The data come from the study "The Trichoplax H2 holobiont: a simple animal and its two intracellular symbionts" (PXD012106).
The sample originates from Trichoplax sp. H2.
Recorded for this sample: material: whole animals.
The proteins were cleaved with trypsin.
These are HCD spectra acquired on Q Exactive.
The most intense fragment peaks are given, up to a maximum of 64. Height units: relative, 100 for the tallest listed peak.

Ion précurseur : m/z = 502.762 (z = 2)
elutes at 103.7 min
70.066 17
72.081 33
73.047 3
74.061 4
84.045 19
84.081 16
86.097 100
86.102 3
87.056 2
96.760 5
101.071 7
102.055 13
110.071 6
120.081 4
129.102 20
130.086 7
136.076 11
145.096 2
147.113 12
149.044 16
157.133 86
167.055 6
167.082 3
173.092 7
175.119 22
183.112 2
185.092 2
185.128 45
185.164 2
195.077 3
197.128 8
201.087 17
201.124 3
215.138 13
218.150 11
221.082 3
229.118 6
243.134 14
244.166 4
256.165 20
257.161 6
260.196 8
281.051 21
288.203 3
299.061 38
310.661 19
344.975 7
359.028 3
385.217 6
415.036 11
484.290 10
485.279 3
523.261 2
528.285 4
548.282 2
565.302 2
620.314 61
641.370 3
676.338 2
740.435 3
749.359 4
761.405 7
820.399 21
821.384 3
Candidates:
1) AIAEPSFNR (prob. 0.98)
Chemical formula: C44H69N13O14
Protein: MIF4G domain-containing protein (TRIADDRAFT_5699, B3S0B4)
Order taken from the database: A1-I2, S6-N8
Ion assignments: 175.119 y1; 523.261 y4; 620.314 y5; 310.661 y5²⁺; 749.359 y6; 820.399 y7; 185.128 b2; 256.165 b3; 157.133 a2; 167.082 internal PS-H2O; 173.092 internal AE-CO; 185.092 internal PS; 201.087 internal AE; 70.066 P immonium; 84.045 E-H2O immonium; 86.097 L/I immonium; 87.056 N immonium; 102.055 E immonium; 120.081 F immonium